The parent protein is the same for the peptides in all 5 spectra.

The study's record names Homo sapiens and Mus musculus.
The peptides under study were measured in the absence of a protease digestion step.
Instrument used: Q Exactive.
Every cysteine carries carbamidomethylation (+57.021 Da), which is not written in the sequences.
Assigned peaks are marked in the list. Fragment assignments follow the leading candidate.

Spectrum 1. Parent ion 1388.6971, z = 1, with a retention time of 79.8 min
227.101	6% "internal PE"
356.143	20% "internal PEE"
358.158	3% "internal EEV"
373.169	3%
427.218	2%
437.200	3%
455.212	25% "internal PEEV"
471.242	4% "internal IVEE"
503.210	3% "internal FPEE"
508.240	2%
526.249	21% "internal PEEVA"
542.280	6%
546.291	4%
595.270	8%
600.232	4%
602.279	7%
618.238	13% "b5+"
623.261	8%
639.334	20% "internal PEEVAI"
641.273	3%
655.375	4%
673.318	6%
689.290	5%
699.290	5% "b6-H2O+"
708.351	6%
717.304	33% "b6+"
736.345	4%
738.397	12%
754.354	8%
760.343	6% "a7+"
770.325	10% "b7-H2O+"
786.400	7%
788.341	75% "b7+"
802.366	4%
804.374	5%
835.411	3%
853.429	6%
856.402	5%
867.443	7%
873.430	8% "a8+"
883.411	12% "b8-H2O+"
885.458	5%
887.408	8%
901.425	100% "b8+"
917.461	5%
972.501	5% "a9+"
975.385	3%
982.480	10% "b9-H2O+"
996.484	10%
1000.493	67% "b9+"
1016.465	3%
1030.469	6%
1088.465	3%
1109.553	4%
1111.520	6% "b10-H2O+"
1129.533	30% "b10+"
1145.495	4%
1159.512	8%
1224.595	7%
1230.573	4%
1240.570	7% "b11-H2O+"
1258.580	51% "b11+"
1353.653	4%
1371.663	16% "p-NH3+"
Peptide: DFPEEVAIVEEL-[-0.9840] [99%]

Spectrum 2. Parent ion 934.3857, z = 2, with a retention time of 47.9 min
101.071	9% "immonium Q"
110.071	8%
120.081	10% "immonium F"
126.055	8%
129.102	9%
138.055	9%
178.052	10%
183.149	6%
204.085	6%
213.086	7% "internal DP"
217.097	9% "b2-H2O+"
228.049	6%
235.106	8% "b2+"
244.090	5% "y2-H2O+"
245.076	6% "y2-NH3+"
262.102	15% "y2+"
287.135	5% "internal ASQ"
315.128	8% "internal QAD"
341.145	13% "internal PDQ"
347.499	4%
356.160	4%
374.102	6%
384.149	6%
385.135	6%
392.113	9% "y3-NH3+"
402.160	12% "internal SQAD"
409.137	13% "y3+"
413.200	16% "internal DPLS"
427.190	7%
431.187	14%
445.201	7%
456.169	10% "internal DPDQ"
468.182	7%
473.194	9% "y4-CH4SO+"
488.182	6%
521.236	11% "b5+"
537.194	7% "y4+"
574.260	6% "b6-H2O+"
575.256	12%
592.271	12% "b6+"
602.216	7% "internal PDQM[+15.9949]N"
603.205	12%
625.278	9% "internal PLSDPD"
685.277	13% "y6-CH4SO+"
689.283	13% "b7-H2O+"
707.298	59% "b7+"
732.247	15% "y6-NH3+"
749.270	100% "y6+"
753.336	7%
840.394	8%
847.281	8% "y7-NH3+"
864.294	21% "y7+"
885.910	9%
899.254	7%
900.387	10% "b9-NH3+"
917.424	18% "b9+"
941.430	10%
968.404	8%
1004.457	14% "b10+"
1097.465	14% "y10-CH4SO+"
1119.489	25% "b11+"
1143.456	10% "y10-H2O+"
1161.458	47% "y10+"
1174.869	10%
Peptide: FSASQADPLSDPDQM[+15.9949]NE [99%]

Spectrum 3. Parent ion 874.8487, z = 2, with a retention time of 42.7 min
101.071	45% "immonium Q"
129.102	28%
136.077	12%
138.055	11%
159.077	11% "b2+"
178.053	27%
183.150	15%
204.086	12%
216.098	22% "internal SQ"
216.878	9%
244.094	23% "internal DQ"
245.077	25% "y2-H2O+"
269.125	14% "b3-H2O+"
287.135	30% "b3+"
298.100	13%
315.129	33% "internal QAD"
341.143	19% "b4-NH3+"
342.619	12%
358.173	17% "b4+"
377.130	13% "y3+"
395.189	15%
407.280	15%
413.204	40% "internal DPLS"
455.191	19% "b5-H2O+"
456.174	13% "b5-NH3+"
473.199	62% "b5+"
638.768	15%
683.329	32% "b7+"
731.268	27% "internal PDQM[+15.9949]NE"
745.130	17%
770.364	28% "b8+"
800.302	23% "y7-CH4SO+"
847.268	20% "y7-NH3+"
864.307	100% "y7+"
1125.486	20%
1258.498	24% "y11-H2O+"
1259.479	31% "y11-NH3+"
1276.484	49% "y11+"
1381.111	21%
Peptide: ASQADPLSDPDQM[+15.9949]NED [98%]

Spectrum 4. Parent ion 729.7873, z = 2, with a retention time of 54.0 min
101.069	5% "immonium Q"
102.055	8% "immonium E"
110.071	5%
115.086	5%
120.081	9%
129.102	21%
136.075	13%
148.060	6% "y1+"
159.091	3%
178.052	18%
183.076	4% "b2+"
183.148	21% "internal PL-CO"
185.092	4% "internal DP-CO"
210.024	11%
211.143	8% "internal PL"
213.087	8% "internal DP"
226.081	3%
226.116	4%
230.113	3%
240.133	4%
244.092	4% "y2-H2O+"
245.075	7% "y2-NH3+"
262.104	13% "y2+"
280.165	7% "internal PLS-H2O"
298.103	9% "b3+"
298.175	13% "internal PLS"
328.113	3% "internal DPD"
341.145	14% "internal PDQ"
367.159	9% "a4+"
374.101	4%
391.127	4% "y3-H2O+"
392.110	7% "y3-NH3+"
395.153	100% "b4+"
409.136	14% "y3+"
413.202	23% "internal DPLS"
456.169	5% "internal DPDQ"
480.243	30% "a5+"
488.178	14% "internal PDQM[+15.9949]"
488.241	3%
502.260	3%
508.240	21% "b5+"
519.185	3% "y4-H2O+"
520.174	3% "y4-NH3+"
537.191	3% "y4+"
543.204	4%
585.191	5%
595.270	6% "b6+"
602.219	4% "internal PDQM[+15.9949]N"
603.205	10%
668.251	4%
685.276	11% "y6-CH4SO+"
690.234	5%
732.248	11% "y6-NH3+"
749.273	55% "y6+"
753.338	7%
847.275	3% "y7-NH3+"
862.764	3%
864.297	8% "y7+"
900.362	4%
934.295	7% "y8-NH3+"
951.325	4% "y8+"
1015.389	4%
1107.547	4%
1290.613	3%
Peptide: [-17.0265]-QADPLSDPDQM[+15.9949]NE [99%]

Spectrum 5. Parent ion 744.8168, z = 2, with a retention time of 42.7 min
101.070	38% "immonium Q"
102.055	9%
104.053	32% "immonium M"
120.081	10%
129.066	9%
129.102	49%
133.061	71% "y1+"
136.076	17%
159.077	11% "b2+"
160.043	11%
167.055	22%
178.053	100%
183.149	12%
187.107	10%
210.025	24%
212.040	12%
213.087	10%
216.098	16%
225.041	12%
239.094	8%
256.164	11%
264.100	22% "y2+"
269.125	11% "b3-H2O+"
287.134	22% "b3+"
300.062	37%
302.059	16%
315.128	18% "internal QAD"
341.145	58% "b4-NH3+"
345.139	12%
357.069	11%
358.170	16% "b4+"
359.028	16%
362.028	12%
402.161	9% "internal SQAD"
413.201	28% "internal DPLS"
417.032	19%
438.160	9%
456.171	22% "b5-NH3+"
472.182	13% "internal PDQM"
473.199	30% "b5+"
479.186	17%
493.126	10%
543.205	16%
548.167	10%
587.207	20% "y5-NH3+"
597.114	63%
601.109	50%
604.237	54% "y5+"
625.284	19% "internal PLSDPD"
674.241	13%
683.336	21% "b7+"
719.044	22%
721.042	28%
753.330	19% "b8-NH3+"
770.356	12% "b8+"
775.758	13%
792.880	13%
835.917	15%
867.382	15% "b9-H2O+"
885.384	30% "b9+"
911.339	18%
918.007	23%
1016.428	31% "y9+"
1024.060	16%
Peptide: ASQADPLSDPDQMN [99%]

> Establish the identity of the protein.
Pro-glucagon (GCG, P01275, Homo sapiens).

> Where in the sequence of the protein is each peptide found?
FSASQADPLSDPDQMNE (33-49), ASQADPLSDPDQMN (35-48), ASQADPLSDPDQMNED (35-50), QADPLSDPDQMNE (37-49), DFPEEVAIVEEL (131-142).

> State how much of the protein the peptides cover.
30 of 180 amino acid residues (17%).